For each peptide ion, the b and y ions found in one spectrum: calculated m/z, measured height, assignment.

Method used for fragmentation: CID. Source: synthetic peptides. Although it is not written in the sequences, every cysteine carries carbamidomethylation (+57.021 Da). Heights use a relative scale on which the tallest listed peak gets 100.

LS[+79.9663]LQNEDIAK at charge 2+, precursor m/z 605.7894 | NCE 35
218.150	26	y2
281.090	17	b2
288.155	3	y5^2
331.234	38	y3
345.177	2	y6^2
394.174	6	b3
409.206	12	y7^2
446.261	47	y4
465.748	19	y8^2
522.232	23	b4
549.247	56	y9^2
575.304	34	y5
636.275	11	b5
689.346	100	y6
765.318	9	b6
817.405	61	y7
880.345	15	b7
930.489	46	y8
993.429	6	b8
1064.466	8	b9
1097.487	10	y9

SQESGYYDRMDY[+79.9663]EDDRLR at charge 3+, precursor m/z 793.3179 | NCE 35
222.656	3	y3^2
280.169	22	y4^2
288.203	6	y2
337.683	8	y5^2
345.140	6	b3
402.204	5	y6^2
432.173	2	b4
444.304	14	y3
489.194	3	b5
523.719	2	y7^2
543.728	4	b9^2
559.331	8	y4
581.232	3	y8^2
609.248	10	b10^2
652.257	5	b6
666.762	7	b11^2
674.358	4	y5
724.803	9	y10^2
782.317	7	y11^2
815.321	7	b7
852.798	4	b13^2
863.848	15	y12^2
910.311	3	b14^2
930.348	6	b8
945.380	16	y13^2
967.825	8	b15^2
973.891	42	y14^2
1017.407	90	y15^2
1045.875	8	b16^2
1046.430	6	y7
1081.928	100	y16^2
1086.449	1	b9
1102.417	14	b17^2
1332.516	3	b11
1575.546	1	b12
1704.588	2	b13
1819.615	5	b14
1934.642	3	b15

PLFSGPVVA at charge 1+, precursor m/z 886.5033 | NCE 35
358.213	4	b3
385.245	7	y4
442.266	4	y5
445.245	4	b4
502.266	9	b5
529.298	6	y6
599.319	2	b6
676.366	7	y7
698.387	33	b7
797.456	100	b8

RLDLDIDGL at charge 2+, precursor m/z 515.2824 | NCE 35
189.123	23	y2
270.192	4	b2
304.150	30	y3
363.711	9	b6^2
385.219	6	b3
417.234	11	y4
421.224	6	b7^2
449.735	34	b8^2
498.303	25	b4
532.261	7	y5
613.330	52	b5
645.345	2	y6
726.414	100	b6
841.441	63	b7
898.463	61	b8

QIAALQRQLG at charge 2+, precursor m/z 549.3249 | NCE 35
189.123	4	y2
242.150	9	b2
313.187	6	b3
317.182	3	y3
357.716	3	y6^2
384.224	6	b4
391.238	8	b7^2
393.235	5	y7^2
428.754	12	y8^2
455.267	47	b8^2
473.283	24	y4
485.296	2	y9^2
497.308	29	b5
511.809	100	b9^2
601.342	38	y5
625.367	5	b6
714.426	25	y6
781.468	7	b7
785.463	17	y7
856.500	37	y8
909.526	9	b8

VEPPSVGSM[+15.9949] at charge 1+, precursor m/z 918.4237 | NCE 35
609.324	6	b6
666.346	2	b7
690.313	100	y7
753.378	3	b8

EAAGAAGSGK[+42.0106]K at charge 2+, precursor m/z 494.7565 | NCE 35
147.113	8	y1
201.087	8	b2
259.650	1	y5^2
272.124	7	b3
295.169	2	y6^2
317.218	6	y2
329.146	12	b4
330.687	3	y7^2
359.198	11	y8^2
374.240	19	y3
394.717	35	y9^2
400.183	20	b5
421.704	8	b10^2
430.235	8	y10^2
461.272	21	y4
471.220	24	b6
518.293	100	y5
528.241	5	b7
589.330	94	y6
615.273	9	b8
660.367	44	y7
672.295	5	b9
717.389	20	y8
788.426	26	y9
842.400	15	b10
859.463	37	y10

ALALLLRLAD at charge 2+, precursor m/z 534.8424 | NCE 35
185.128	2	b2
205.082	3	y2
256.166	3	b3
318.166	4	y3
369.250	5	b4
376.263	4	b7^2
432.805	27	b8^2
442.782	2	y8^2
468.324	100	b9^2
474.267	11	y4
482.334	12	b5
499.324	9	y9^2
587.351	12	y5
595.418	8	b6
700.435	8	y6
751.519	10	b7
813.519	3	y7
864.603	22	b8
884.556	4	y8
935.640	4	b9

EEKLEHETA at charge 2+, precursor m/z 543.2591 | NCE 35
191.103	24	y2
259.092	19	b2
320.145	12	y3
383.690	1	b6^2
387.187	3	b3
414.217	36	y7^2
448.211	35	b7^2
457.204	38	y4
478.738	54	y8^2
498.735	94	b8^2
500.271	19	b4
586.247	21	y5
629.314	41	b5
699.331	31	y6
766.373	22	b6
827.426	100	y7
895.416	22	b7
996.463	3	b8

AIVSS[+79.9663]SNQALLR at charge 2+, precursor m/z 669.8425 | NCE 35
284.197	18	b3
288.203	29	y2
371.229	7	b4
401.287	27	y3
472.324	28	y4
528.248	18	y9^2
577.782	100	y10^2
600.383	10	y5
625.259	2	b6
634.324	4	y11^2
714.426	14	y6
739.302	3	b7
801.458	11	y7
867.361	9	b8
938.398	8	b9
968.456	14	y8
1051.482	12	b10
1055.488	43	y9
1154.557	8	y10
1164.566	12	b11